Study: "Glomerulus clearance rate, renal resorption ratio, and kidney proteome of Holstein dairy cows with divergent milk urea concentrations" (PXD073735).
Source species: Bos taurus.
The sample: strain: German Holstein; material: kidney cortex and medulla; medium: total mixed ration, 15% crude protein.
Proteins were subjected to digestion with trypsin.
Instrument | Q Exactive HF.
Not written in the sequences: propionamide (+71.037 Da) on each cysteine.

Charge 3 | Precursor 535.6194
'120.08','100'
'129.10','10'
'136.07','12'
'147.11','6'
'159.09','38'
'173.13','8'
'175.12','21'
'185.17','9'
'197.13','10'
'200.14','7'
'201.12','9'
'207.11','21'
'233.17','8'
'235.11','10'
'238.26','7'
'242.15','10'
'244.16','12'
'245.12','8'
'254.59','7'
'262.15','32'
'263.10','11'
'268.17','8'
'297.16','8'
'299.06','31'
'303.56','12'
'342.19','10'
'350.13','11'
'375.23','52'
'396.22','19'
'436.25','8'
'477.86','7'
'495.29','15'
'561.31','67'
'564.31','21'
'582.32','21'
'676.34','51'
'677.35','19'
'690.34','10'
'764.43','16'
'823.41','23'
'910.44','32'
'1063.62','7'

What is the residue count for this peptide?
It has 14 residues.

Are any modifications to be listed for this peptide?
No, none.

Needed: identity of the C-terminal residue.
R = arginine.

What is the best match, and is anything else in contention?
#1 VPAVQSLSFDWISR, 99%

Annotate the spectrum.
175.12 is y1 | 262.15 is y2 | 375.23 is y3 | 561.31 is y4 | 676.34 is y5 | 823.41 is y6 | 910.44 is y7 | 197.13 is b2 | 268.17 is b3 | 495.29 is b5 | 582.32 is b6 | 245.12 is y2-NH3 | 564.31 is b6-H2O | 764.43 is b8-H2O | 173.13 is internal SL-CO | 201.12 is internal SL | 207.11 is internal SF-CO | 235.11 is internal SF | 263.10 is internal FD | 350.13 is internal SFD | 396.22 is internal PAVQ | 120.08 is Imm-F | 159.09 is Imm-W

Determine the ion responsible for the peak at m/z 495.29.
The m/z 495.29 peak is b5, meaning the first 5 residues (VPAVQ), charge 1+.